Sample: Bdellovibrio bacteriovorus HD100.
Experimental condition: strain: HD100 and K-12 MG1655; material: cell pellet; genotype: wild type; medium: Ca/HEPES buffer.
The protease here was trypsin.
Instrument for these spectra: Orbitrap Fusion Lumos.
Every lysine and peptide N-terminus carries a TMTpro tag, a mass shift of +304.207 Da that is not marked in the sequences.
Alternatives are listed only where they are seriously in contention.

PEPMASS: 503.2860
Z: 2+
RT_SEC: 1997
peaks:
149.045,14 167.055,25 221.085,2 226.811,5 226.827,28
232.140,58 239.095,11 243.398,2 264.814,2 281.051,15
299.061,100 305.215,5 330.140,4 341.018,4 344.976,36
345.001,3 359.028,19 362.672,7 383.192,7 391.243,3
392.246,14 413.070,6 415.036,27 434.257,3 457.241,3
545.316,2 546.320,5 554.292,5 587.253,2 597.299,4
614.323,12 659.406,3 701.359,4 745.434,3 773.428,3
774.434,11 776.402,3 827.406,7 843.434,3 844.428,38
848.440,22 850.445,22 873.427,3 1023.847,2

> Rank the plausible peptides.
  SPGLDGR, probability 0.85

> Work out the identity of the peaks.
232.14 (y2); 392.25 (b1); 614.32 (y6); 774.43 (b5); 383.19 (internal-PGLD); 546.32 (b3); 305.22 (intact tag); 330.14 (y3-NH3); 597.30 (y6-NH3); 659.41 (b4)

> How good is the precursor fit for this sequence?
The calculated m/z equals 503.2861; accordingly, the error equals -0.1 ppm.

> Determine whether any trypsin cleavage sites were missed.
No, none.

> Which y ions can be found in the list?
y2 and y6.

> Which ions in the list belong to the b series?
b1, b3, b4 and b5.